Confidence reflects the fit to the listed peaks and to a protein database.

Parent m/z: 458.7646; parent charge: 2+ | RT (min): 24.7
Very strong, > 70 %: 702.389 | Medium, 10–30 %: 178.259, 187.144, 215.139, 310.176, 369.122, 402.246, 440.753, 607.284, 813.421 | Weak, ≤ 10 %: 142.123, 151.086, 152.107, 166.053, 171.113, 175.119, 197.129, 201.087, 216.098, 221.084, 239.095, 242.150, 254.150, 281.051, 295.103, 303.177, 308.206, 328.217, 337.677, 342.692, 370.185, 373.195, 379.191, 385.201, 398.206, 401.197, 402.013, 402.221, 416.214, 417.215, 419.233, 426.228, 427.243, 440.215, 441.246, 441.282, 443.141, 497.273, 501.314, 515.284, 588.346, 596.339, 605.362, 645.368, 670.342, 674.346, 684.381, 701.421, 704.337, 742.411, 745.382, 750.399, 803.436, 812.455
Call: LTGGSVVQR
Confidence in the match: 99%
Could also be: none
Elemental formula: C38H69N13O13 | Theoretical neutral mass: 915.5138 Da | Precursor error: +0.9 ppm | Cleavages seen: 8 of 8 | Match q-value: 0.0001 | From protein: Protein sel-1 homolog 1 (SEL1L, Q9UBV2) | Protein positions: 331-339 | Neutral mass: 915.515 Da | Residues whose order the peaks leave open: none
Peak assignments: 175.119 y1; 187.144 a2; 197.129 b2-H2O; 215.139 b2; 216.098 TGG internal; 254.150 b3-H2O; 303.177 y2; 342.692 y7-H2O 2+; 398.206 b5-H2O; 402.221 y8 2+; 402.246 y3; 416.214 b5; 497.273 b6-H2O; 501.314 y4; 515.284 b6; 588.346 y5; 596.339 b7-H2O; 645.368 y6; 684.381 y7-H2O; 702.389 y7; 742.411 b8; 803.436 y8

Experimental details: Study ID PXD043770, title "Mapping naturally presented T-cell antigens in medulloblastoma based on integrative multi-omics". Organism of origin: Homo sapiens. Experimental condition: material: brain tumor tissue; clinical group: medulloblastoma; extract: HLA class I immunoprecipitation (W6/32). No protease was added before measurement. Peptides were fragmented with CID and the spectra were recorded on Orbitrap Fusion Lumos.